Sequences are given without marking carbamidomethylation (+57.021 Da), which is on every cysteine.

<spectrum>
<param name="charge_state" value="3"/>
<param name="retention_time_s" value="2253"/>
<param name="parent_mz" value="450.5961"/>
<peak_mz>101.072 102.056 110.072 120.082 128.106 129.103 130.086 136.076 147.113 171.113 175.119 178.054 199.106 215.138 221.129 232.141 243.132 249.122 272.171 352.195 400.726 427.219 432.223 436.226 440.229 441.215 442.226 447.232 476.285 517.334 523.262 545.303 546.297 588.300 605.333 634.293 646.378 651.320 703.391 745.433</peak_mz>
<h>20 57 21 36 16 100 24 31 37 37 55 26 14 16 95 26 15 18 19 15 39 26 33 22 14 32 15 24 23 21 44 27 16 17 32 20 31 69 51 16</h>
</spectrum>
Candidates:
- KYALEVEELKK (0.99)
Modified residues: none
Monoisotopic mass: 1348.7602 Da
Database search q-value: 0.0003
Source protein: DivIVA domain-containing protein (KB449_16310, A0ABT6TIA2)
Annotated peaks: imm. E = 102.06; y1-18 = 129.10; y1-17 = 130.09; imm. Y = 136.08; y1 = 147.11; b4 = 476.29; y4 = 517.33; b5-17 = 588.30; b5 = 605.33; y5 = 646.38; y6 = 745.43

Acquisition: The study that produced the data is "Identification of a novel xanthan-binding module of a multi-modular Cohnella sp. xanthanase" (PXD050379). The biological source of the sample is Cohnella sp. Experimental condition: strain: 56 VKM B-36720; genome: JAZDQE000000000; material: culture supernatant (secretome); extract: in-gel tryptic digest. The peptides result from digestion with trypsin. Spectra from Q Exactive HF, fragmentation method HCD.